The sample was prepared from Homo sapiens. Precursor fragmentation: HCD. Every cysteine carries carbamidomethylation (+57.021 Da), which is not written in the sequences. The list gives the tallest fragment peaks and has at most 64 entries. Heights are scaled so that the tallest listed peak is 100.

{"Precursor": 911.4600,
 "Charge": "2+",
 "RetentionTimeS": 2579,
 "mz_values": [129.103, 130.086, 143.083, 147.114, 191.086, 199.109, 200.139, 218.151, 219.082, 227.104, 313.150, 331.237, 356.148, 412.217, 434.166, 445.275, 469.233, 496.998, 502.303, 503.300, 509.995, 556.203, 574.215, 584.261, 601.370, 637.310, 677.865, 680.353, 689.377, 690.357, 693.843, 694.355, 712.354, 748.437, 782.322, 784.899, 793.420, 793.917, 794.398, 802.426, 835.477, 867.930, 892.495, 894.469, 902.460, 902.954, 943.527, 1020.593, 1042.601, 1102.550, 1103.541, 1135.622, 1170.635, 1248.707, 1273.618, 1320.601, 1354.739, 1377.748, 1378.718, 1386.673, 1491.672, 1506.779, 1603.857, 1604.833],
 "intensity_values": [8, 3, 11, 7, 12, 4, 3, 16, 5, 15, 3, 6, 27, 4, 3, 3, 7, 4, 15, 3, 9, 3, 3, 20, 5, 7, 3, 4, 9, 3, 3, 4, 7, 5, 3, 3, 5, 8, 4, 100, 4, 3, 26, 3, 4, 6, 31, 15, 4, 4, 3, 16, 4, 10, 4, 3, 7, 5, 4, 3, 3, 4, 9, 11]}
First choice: SMPEELDKGSFVGNIAK, 0.99
Mods: none | Organism: Homo sapiens | Neutral mass: 1820.905 Da
Ion assignments: 802.43 y15^2+, 356.15 internal PEE, 892.50 y9, 584.26 internal PEELD, 218.15 y2, 1135.62 y11, 1020.59 y10, 227.10 internal PE, 502.30 y5, 191.09 a2, 1248.71 y12, 1603.86 y15, 689.38 y13^2+, 129.10 y1-H2O, 793.92 y15-NH3^2+, 712.35 internal PEELDK, 469.23 internal PEEL, 147.11 y1, 902.95 prec-NH3^2+, 331.24 y3, 219.08 b2, 793.42 y15-H2O^2+, 1377.75 y13, 748.44 y7, 601.37 y6, 199.11 internal PE-CO, 835.48 y8, 902.46 prec-H2O^2+, 1506.78 y14, 574.22 b5, 867.93 y16^2+, 200.14 y2-H2O, 130.09 y1-NH3, 1491.67 b14, 556.20 b5-H2O, 1320.60 b12, 445.28 y4